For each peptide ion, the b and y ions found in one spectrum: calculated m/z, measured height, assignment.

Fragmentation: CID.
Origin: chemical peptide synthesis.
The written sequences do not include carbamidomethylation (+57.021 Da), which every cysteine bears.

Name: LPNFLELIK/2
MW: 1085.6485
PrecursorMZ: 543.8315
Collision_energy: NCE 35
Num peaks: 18
211.1441 3 b2
260.1969 2 y2
308.2074 1 y5^2
325.1870 1 b3
373.2809 5 y3
381.7416 1 y6^2
438.7631 2 y7^2
472.2554 5 b4
487.2895 100 y8^2
502.3235 5 y4
585.3395 1 b5
615.4076 15 y5
714.3821 5 b6
762.4760 9 y6
827.4662 6 b7
876.5189 23 y7
940.5502 7 b8
973.5717 9 y8

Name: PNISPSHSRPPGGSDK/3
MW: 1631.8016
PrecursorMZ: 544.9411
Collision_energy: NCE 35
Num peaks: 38
175.0895 1 y3^2
203.6003 1 y4^2
212.1030 23 b2
232.1110 1 y5^2
262.1397 1 y2
325.1870 11 b3
329.1638 1 y7^2
349.1718 1 y3
367.1850 3 b7^2
406.1932 4 y4
407.2143 2 y8^2
410.7010 2 b8^2
412.2191 9 b4
450.7303 3 y9^2
488.7516 2 b9^2
509.2718 2 b5
519.2598 5 y10^2
537.2780 1 b10^2
562.7758 5 y11^2
596.3038 1 b6
611.3022 59 y12^2
614.3151 1 b12^2
642.8258 1 b13^2
654.8182 63 y13^2
657.3203 7 y7
686.3419 2 b14^2
711.3602 100 y14^2
733.3628 2 b7
743.8553 16 b15^2
768.3817 52 y15^2
813.4213 1 y8
820.3948 1 b8
900.4534 2 y9
976.4959 1 b9
1037.5123 1 y10
1124.5443 1 y11
1221.5970 1 y12
1308.6292 1 y13

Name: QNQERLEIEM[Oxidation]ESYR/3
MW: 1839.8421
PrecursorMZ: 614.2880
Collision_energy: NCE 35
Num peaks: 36
175.1190 2 y1
213.1108 1 y3^2
243.1088 14 b2
328.6592 1 b5^2
338.1823 22 y2
351.1498 23 y5^2
371.1674 5 b3
385.2012 2 b6^2
415.6711 23 y6^2
425.2143 52 y3
449.7225 28 b7^2
472.2131 62 y7^2
506.2645 22 b8^2
536.7344 7 y8^2
554.2569 56 y4
570.7858 25 b9^2
593.2764 28 y9^2
644.3035 9 b10^2
656.3110 2 b5
671.3270 43 y10^2
701.2923 94 y5
708.8248 10 b11^2
735.8483 29 y11^2
752.3408 42 b12^2
769.3951 4 b6
799.8776 55 y12^2
830.3349 100 y6
833.8725 3 b13^2
856.8990 16 y13^2
898.4377 11 b7
943.4189 59 y7
1011.5218 9 b8
1072.4615 7 y8
1140.5643 2 b9
1185.5457 2 y9
1287.5997 1 b10

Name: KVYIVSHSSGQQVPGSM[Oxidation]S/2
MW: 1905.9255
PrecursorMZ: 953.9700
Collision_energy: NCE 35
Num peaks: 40
340.1173 1 y3
391.2340 1 b3
397.1388 1 y4
494.1915 77 y5
501.2744 1 b9^2
504.3181 1 b4
593.2599 7 y6
603.3865 3 b5
609.2644 1 y12^2
652.7804 1 y13^2
657.8437 1 b12^2
690.4185 1 b6
702.3146 1 y14^2
707.3779 3 b13^2
721.3185 1 y7
755.9042 3 b14^2
784.4150 2 b15^2
827.4774 6 b7
827.9310 6 b16^2
840.3883 1 y16^2
849.3771 4 y8
901.4487 18 b17^2
906.3986 1 y9
914.5094 4 b8
993.4306 1 y10
1001.5414 3 b9
1058.5629 2 b10
1080.4626 2 y11
1186.6215 6 b11
1217.5215 2 y12
1304.5536 5 y13
1314.6801 8 b12
1403.6219 2 y14
1413.7485 100 b13
1510.8013 1 b14
1516.7061 1 y15
1567.8228 1 b15
1654.8547 1 b16
1679.7694 1 y16
1778.8378 1 y17

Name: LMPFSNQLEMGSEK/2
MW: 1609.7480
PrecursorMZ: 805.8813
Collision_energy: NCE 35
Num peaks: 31
245.1318 1 b2
276.1554 1 y2
342.1846 1 b3
363.1874 1 y3
397.1917 1 y7^2
420.2089 1 y4
461.2209 1 y8^2
489.2530 1 b4
518.2424 1 y9^2
551.2494 2 y5
561.7584 1 y10^2
576.2850 1 b5
635.2926 1 y11^2
680.2920 2 y6
683.8190 100 y12^2
690.3279 1 b6
749.3392 2 y13^2
793.3760 1 y7
818.3865 1 b7
921.4346 1 y8
931.4706 1 b8
1035.4775 1 y9
1060.5132 1 b9
1122.5095 2 y10
1191.5537 1 b10
1248.5752 1 b11
1269.5780 1 y11
1335.6072 1 b12
1366.6307 6 y12
1464.6498 1 b13
1497.6713 1 y13

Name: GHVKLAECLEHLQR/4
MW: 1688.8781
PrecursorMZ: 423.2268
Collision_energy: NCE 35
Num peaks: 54
141.4219 1 b4^3
147.5817 1 b3^2
152.0924 1 y2^2
175.1190 11 y1
179.1165 3 b5^3
185.1117 5 y4^3
195.0876 62 b2
202.7956 1 b6^3
208.6344 7 y3^2
211.6292 1 b4^2
228.1259 12 y5^3
268.1712 11 b5^2
277.1639 32 y4^2
294.1561 28 b3
299.1533 1 b8^3
303.1775 45 y2
303.6897 45 b6^2
319.1641 4 y7^3
336.8480 2 b9^3
341.6852 10 y5^2
362.1783 3 y8^3
368.2110 7 b7^2
385.8574 9 y9^3
398.2272 19 y6^2
416.2616 82 y3
423.5520 1 y10^3
425.5485 1 b11^3
448.2263 13 b8^2
463.2432 4 b12^3
466.2504 38 y11^3
478.2426 46 y7^2
504.7684 13 b9^2
535.3351 11 b5
542.7639 43 y8^2
544.9595 7 y13^3
553.3205 34 y4
569.2897 28 b10^2
578.2824 70 y9^2
606.3722 7 b6
634.8244 100 y10^2
637.8192 24 b11^2
682.3631 11 y5
694.3612 2 b12^2
698.8719 9 y11^2
735.4148 3 b7
748.4061 1 y12^2
758.3904 1 b13^2
795.4471 4 y6
895.4454 1 b8
955.4778 2 y7
1008.5295 1 b9
1084.5204 1 y8
1137.5721 2 b10
1155.5575 1 y9

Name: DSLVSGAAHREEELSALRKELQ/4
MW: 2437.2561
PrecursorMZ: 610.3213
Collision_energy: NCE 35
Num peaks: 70
203.0663 1 b2
225.1379 1 y5^3
259.1526 1 y4^2
260.1605 1 y2
262.8326 1 y6^3
286.5116 1 y7^3
315.5223 1 y8^3
316.1503 4 b3
332.1737 1 b10^3
337.2032 1 y5^2
353.2170 1 y9^3
375.1879 1 b11^3
389.2031 1 y3
393.7452 1 y6^2
396.2312 1 y10^3
415.2187 2 b4
418.2021 1 b12^3
419.7063 1 b9^2
429.2638 1 y7^2
439.2454 1 y11^3
461.2163 1 b13^3
472.7798 1 y8^2
482.2596 1 y12^3
497.7569 1 b10^2
498.9109 1 b14^3
502.2508 1 b5
517.2980 1 y4
529.3218 2 y9^2
534.2933 1 y13^3
559.2722 1 b6
579.9796 2 y14^3
589.2953 1 b17^3
593.8431 1 y10^2
603.6586 1 y15^3
627.3376 2 y16^3
630.3093 1 b7
641.3290 1 b18^3
658.3644 1 y11^2
673.3992 1 y5
675.3555 100 y18^3
684.0274 1 b19^3
691.3207 1 b13^2
701.3464 1 b8
722.8857 1 y12^2
747.8628 1 b14^2
764.7363 3 b21^3
775.0837 1 y21^3
786.4832 1 y6
791.3788 1 b15^2
800.9363 1 y13^2
826.8973 1 b16^2
838.4053 1 b9
857.5203 1 y7
869.4658 1 y14^2
883.4394 1 b17^2
904.9843 1 y15^2
940.5029 1 y16^2
944.5524 1 y8
961.4899 1 b18^2
994.5065 1 b10
1012.5296 1 y18^2
1025.5375 1 b19^2
1057.6365 1 y9
1062.0638 1 y19^2
1118.6058 1 y20^2
1123.5491 1 b11
1146.6007 1 b21^2
1186.6790 1 y10
1252.5917 1 b12
1315.7216 1 y11

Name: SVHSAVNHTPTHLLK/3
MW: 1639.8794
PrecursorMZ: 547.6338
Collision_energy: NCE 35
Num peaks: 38
187.1077 3 b2
187.1441 3 y3^2
255.6736 1 y4^2
260.1969 3 y2
291.1557 1 b6^2
306.1974 10 y5^2
324.1666 17 b3
348.1772 1 b7^2
354.7238 6 y6^2
373.2809 2 y3
405.2476 7 y7^2
411.1987 5 b4
416.7067 19 b8^2
467.2305 86 b9^2
473.7771 38 y8^2
482.2358 5 b5
510.3398 3 y4
530.7985 2 y9^2
566.2807 1 b11^2
580.3328 5 y10^2
581.3042 3 b6
611.3875 2 y5
615.8513 8 y11^2
634.8102 5 b12^2
659.3673 51 y12^2
691.3522 15 b13^2
695.3471 7 b7
708.4403 100 y6
727.8968 58 y13^2
747.8942 29 b14^2
777.4310 1 y14^2
809.4880 13 y7
832.4060 3 b8
933.4537 2 b9
946.5469 1 y8
1060.5898 1 y9
1131.5542 1 b11
1230.6953 1 y11

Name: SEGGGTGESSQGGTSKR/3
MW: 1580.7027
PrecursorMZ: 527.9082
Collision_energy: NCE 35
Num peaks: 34
152.1106 1 y2^2
175.1190 1 y1
217.0819 15 b2
246.1505 1 y4^2
274.1034 1 b3
303.1719 1 y6^2
303.2139 1 y2
331.1248 1 b4
367.2012 1 y7^2
388.1463 1 b5
390.2459 1 y3
410.7172 1 y8^2
454.2332 2 y9^2
489.1940 1 b6
491.2936 1 y4
518.7545 2 y10^2
546.2155 1 b7
547.2653 7 y11^2
548.3151 1 y5
597.7891 3 y12^2
605.3365 1 y6
626.2998 7 y13^2
654.8105 7 y14^2
675.2580 2 b8
683.3213 100 y15^2
704.3028 1 b16^2
733.3951 1 y7
747.8426 1 y16^2
820.4272 1 y8
849.3221 1 b10
907.4592 1 y9
1036.5018 1 y10
1091.4236 1 b13
1093.5232 1 y11